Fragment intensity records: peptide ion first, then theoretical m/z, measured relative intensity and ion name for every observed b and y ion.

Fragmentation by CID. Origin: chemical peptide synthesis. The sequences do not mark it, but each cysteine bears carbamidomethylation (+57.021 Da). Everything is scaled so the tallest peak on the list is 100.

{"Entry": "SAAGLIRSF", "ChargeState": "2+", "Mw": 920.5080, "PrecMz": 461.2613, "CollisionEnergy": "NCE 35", "productMz": [763.446,756.436,692.409,669.404,635.388,522.303,513.303,417.745,409.219,400.219,382.227,378.722,335.206,318.197,287.135,253.118,230.114,166.086,159.076], "RelativeIntensity": [39,11,35,20,14,100,15,2,32,49,60,6,1,2,6,14,11,8,13], "label": ["y7","b8","y6","b7","y5","y4","b6","y8++","y3","b5","y7++","b8++","b7++","y5++","b4","y2","b3","y1","b2"]}

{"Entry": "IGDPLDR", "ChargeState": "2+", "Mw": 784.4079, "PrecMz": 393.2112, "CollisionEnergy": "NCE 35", "productMz": [672.331,615.310,611.304,500.283,496.277,403.230,383.193,308.158,290.146,286.140,250.645,175.119,171.113], "RelativeIntensity": [58,57,5,100,2,4,1,20,3,65,8,4,19], "label": ["y6","y5","b6","y4","b5","y3","b4","y5++","y2","b3","y4++","y1","b2"]}

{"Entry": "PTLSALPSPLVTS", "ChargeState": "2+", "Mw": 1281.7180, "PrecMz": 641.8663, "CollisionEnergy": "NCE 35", "productMz": [1177.683,1076.635,977.567,971.541,884.509,813.472,767.430,700.388,680.398,603.335,583.345,516.303,470.261,306.166,207.098], "RelativeIntensity": [1,43,9,1,2,18,12,100,4,4,86,12,11,1,7], "label": ["b12","b11","b10","y10","y9","y8","b8","y7","b7","y6","b6","y5","b5","y3","y2"]}

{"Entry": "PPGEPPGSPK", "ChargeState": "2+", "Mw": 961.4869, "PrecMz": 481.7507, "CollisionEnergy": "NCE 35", "productMz": [865.441,816.389,768.389,719.336,711.367,632.304,582.325,575.282,485.272,433.224,388.219,384.698,381.177,331.198,291.666,252.134,244.166,243.140,195.113,147.113], "RelativeIntensity": [23,2,17,27,3,4,52,5,1,100,4,2,44,3,3,2,16,2,3,2], "label": ["y9","b9","y8","b8","y7","b7","y6","b6","y5","y9++","y4","y8++","b4","y3","y6++","b3","y2","y5++","b2","y1"]}

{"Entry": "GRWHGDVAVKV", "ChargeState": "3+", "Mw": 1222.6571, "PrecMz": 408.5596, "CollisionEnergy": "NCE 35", "productMz": [978.490,879.422,808.385,709.316,687.404,630.382,553.796,537.268,515.355,505.775,489.749,440.215,416.287,400.209,355.162,345.250,297.648,269.138,258.181,246.181,214.130,118.086], "RelativeIntensity": [10,7,1,3,10,4,23,7,11,1,50,100,10,3,56,4,16,20,2,10,1,2], "label": ["b9","b8","b7","b6","y7","y6","b10++","b4","y5","y9++","b9++","b8++","y4","b3","b6++","y3","b5++","b4++","y5++","y2","b2","y1"]}

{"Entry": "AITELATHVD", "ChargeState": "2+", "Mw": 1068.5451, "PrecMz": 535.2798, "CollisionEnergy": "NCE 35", "productMz": [936.515,885.431,837.446,784.384,700.388,655.341,599.340,542.257,528.303,499.761,471.220,468.761,443.219,419.227,415.219,370.172,286.176,233.113,185.128], "RelativeIntensity": [25,52,100,13,14,21,19,20,7,10,25,38,30,33,11,20,4,23,9], "label": ["b9","y8","b8","y7","b7","y6","b6","y5","b5","y9++","y4","b9++","y8++","b8++","b4","y3","b3","y2","b2"]}

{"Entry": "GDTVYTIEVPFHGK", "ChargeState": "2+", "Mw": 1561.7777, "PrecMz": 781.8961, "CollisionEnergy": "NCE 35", "productMz": [1416.679,1359.658,1289.689,1222.599,1190.620,1075.531,1027.557,978.478,926.509,879.409,813.425,753.385,750.367,708.843,695.872,684.383,680.333,645.348,637.283,595.814,585.314,536.235,514.282,488.262,463.758,373.172,341.193,274.103], "RelativeIntensity": [3,14,1,2,53,1,67,17,43,9,64,16,14,4,23,41,8,6,8,15,100,6,2,5,2,5,6,5], "label": ["b13","b12","y11","b11","y10","b10","y9","b9","y8","b8","y7","y13++","b7","b13++","y12++","y6","b12++","y11++","b6","y10++","y5","b5","y9++","y4","y8++","b4","y3","b3"]}